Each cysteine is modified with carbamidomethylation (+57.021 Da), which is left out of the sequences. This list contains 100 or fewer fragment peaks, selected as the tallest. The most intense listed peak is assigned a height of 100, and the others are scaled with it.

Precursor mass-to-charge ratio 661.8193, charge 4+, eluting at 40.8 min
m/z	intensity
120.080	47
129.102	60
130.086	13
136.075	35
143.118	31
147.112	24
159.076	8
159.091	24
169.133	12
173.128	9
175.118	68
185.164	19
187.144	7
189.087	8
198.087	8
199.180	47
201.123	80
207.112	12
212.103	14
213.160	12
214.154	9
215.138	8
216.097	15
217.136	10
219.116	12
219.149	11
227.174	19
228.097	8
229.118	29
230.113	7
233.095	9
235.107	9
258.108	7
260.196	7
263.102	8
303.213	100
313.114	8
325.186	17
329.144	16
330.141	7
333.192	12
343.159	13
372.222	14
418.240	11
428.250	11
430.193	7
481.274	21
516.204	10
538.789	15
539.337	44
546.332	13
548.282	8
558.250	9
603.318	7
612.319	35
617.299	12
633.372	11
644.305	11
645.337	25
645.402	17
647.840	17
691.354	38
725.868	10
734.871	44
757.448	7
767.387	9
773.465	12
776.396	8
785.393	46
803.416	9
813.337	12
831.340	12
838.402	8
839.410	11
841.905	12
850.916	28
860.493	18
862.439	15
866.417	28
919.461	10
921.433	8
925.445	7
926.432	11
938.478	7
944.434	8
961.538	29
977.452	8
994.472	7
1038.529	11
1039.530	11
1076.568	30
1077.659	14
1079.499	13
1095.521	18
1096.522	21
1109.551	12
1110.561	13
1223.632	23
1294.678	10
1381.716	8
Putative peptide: DLNSQADSLMTSSAFDTSQVKDKR
Confidence: 0.99
Chemical formula: C108H178N32O43S; Theoretical neutral mass: 2643.2446 Da; Precursor error: +1.3 ppm; Intensity explained: 52%; Organism: Homo sapiens; Neutral mass: 2643.248 Da
What each peak is: y1 (175.118) | y2 (303.213) | y3 (418.240) | y4 (546.332) | y5 (645.402) | y6 (773.465) | y7 (860.493) | y8 (961.538) | y8²⁺ (481.274) | y9 (1076.568) | y9²⁺ (538.789) | y10 (1223.632) | y10²⁺ (612.319) | y11 (1294.678) | y11²⁺ (647.840) | y12 (1381.716) | y12²⁺ (691.354) | y13²⁺ (734.871) | y14²⁺ (785.393) | y15²⁺ (850.916) | b2 (229.118) | b3 (343.159) | b4 (430.193) | b5 (558.250) | b8 (831.340) | b9 (944.434) | y10-H2O²⁺ (603.318) | y13-H2O²⁺ (725.868) | y14-H2O²⁺ (776.396) | y15-H2O²⁺ (841.905) | b8-H2O (813.337) | a2 (201.123) | internal SA (159.076) | internal TS (189.087) | internal SQ-H2O (198.087) | internal SQ (216.097) | internal MT (233.095) | internal FD-CO (235.107) | internal FD (263.102) | internal NSQ (330.141) | internal KDK (372.222) | immonium F (120.080)

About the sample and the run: The specimen is from Homo sapiens. Sample conditions: clinical group: histologically normal; time: fetal; material: heart; extract: basic reversed-phase peptide fractionation; method: basic reversed-phase fractionation, LTQ Orbitrap Elite; fraction: 16. Protein cleavage by trypsin. The data were collected using HCD fragmentation.